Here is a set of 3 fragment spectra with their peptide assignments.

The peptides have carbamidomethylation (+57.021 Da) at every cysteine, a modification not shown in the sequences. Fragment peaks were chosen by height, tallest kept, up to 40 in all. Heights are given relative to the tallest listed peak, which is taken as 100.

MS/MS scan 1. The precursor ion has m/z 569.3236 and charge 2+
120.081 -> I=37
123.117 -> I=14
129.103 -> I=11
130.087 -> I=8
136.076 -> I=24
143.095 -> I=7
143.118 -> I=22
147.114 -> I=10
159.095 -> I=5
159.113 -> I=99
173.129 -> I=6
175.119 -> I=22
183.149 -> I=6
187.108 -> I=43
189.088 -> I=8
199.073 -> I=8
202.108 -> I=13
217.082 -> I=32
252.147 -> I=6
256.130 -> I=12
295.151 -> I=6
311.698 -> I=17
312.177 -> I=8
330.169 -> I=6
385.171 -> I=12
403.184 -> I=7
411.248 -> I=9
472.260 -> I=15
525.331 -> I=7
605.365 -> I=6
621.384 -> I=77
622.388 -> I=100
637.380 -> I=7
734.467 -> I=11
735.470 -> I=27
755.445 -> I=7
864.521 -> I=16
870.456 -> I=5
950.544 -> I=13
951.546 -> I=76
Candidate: VSSEIRYRK
Assignment confidence: very strong
Monoisotopic mass: 1136.6302 Da; Cleavages seen: 5 of 8; Measured neutral mass: 1136.633 Da
Peaks accounted for:
120.081 -> I=37 "unassigned"
123.117 -> I=14 "unassigned"
129.103 -> I=11 "y1-18"
130.087 -> I=8 "y1-17"
136.076 -> I=24 "immonium Y"
143.095 -> I=7 "unassigned"
143.118 -> I=22 "unassigned"
147.114 -> I=10 "y1"
159.095 -> I=5 "unassigned"
159.113 -> I=99 "a2"
173.129 -> I=6 "unassigned"
175.119 -> I=22 "unassigned"
183.149 -> I=6 "unassigned"
187.108 -> I=43 "b2"
189.088 -> I=8 "internal SE-28"
199.073 -> I=8 "internal SE-18"
202.108 -> I=13 "unassigned"
217.082 -> I=32 "internal SE"
252.147 -> I=6 "unassigned"
256.130 -> I=12 "b3-18"
295.151 -> I=6 "unassigned"
311.698 -> I=17 "y4^2"
312.177 -> I=8 "unassigned"
330.169 -> I=6 "internal SEI"
385.171 -> I=12 "b4-18"
403.184 -> I=7 "b4"
411.248 -> I=9 "unassigned"
472.260 -> I=15 "unassigned"
525.331 -> I=7 "unassigned"
605.365 -> I=6 "y4-17"
621.384 -> I=77 "unassigned"
622.388 -> I=100 "y4"
637.380 -> I=7 "unassigned"
734.467 -> I=11 "unassigned"
735.470 -> I=27 "y5"
755.445 -> I=7 "unassigned"
864.521 -> I=16 "y6"
870.456 -> I=5 "unassigned"
950.544 -> I=13 "unassigned"
951.546 -> I=76 "y7"

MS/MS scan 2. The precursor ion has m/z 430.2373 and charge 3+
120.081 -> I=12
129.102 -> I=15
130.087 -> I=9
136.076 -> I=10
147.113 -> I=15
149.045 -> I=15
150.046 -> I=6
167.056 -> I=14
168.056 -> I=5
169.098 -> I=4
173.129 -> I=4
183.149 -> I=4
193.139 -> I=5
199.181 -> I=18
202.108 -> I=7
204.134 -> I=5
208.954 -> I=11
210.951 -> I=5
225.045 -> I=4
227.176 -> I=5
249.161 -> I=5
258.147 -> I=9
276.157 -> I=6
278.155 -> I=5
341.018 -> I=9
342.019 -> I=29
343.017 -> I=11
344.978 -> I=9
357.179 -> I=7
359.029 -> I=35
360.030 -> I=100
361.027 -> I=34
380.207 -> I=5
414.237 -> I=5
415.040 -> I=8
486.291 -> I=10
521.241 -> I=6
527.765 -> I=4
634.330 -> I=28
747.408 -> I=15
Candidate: GKDLQLLEMNK
Assignment confidence: very strong
Monoisotopic mass: 1287.6857 Da; Cleavages seen: 5 of 10; Measured neutral mass: 1287.690 Da
Peaks accounted for:
120.081 -> I=12 "unassigned"
129.102 -> I=15 "y1-18"
130.087 -> I=9 "y1-17"
136.076 -> I=10 "unassigned"
147.113 -> I=15 "y1"
149.045 -> I=15 "unassigned"
150.046 -> I=6 "unassigned"
167.056 -> I=14 "unassigned"
168.056 -> I=5 "unassigned"
169.098 -> I=4 "b2-17"
173.129 -> I=4 "unassigned"
183.149 -> I=4 "unassigned"
193.139 -> I=5 "unassigned"
199.181 -> I=18 "unassigned"
202.108 -> I=7 "unassigned"
204.134 -> I=5 "unassigned"
208.954 -> I=11 "unassigned"
210.951 -> I=5 "unassigned"
225.045 -> I=4 "unassigned"
227.176 -> I=5 "unassigned"
249.161 -> I=5 "unassigned"
258.147 -> I=9 "unassigned"
276.157 -> I=6 "unassigned"
278.155 -> I=5 "unassigned"
341.018 -> I=9 "unassigned"
342.019 -> I=29 "unassigned"
343.017 -> I=11 "unassigned"
344.978 -> I=9 "unassigned"
357.179 -> I=7 "unassigned"
359.029 -> I=35 "unassigned"
360.030 -> I=100 "unassigned"
361.027 -> I=34 "unassigned"
380.207 -> I=5 "unassigned"
414.237 -> I=5 "b4"
415.040 -> I=8 "unassigned"
486.291 -> I=10 "unassigned"
521.241 -> I=6 "y4"
527.765 -> I=4 "unassigned"
634.330 -> I=28 "y5"
747.408 -> I=15 "y6"

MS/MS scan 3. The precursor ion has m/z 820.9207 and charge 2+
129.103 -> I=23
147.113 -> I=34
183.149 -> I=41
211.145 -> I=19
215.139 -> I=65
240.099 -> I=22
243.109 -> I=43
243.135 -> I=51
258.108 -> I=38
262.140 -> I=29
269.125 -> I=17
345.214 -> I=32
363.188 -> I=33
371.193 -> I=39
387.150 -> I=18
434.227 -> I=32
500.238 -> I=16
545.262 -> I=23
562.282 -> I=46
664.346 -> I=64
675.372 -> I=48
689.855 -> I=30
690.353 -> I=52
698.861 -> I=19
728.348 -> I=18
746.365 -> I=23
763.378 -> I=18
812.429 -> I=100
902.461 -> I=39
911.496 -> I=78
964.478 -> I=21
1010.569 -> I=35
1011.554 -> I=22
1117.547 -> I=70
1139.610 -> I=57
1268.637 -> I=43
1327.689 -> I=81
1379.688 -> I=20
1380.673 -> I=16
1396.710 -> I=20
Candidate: ANGAPISQGVDTANPTK
Assignment confidence: strong
Monoisotopic mass: 1639.8166 Da; Cleavages seen: 7 of 16; Measured neutral mass: 1639.827 Da
Peaks accounted for:
129.103 -> I=23 "y1-18"
147.113 -> I=34 "y1"
183.149 -> I=41 "unassigned"
211.145 -> I=19 "unassigned"
215.139 -> I=65 "unassigned"
240.099 -> I=22 "unassigned"
243.109 -> I=43 "b3"
243.135 -> I=51 "unassigned"
258.108 -> I=38 "unassigned"
262.140 -> I=29 "unassigned"
269.125 -> I=17 "unassigned"
345.214 -> I=32 "y3"
363.188 -> I=33 "unassigned"
371.193 -> I=39 "unassigned"
387.150 -> I=18 "unassigned"
434.227 -> I=32 "unassigned"
500.238 -> I=16 "unassigned"
545.262 -> I=23 "unassigned"
562.282 -> I=46 "unassigned"
664.346 -> I=64 "y13^2"
675.372 -> I=48 "unassigned"
689.855 -> I=30 "unassigned"
690.353 -> I=52 "unassigned"
698.861 -> I=19 "unassigned"
728.348 -> I=18 "unassigned"
746.365 -> I=23 "y7"
763.378 -> I=18 "unassigned"
812.429 -> I=100 "unassigned"
902.461 -> I=39 "y9"
911.496 -> I=78 "unassigned"
964.478 -> I=21 "unassigned"
1010.569 -> I=35 "unassigned"
1011.554 -> I=22 "unassigned"
1117.547 -> I=70 "y11"
1139.610 -> I=57 "unassigned"
1268.637 -> I=43 "unassigned"
1327.689 -> I=81 "y13"
1379.688 -> I=20 "unassigned"
1380.673 -> I=16 "unassigned"
1396.710 -> I=20 "unassigned"

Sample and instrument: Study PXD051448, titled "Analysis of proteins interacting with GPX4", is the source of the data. Derived from Homo sapiens. The study identifies proteins that interact with GPX4. A375 and 293T cells were infected with lentivirus encoding Flag-GPX4 or empty vector, and Flag-tagged complexes were enriched with anti-Flag magnetic beads and analysed by LC-MS/MS, with the empty vector as pull-down control in each cell line. Experimental condition: strain: A375; material: cell lysate; genotype: overexpression of Flag-GPX4; extract: anti-Flag immunoprecipitation. Protein cleavage by trypsin. The measurements used LTQ Orbitrap as the mass spectrometer and HCD for fragmentation.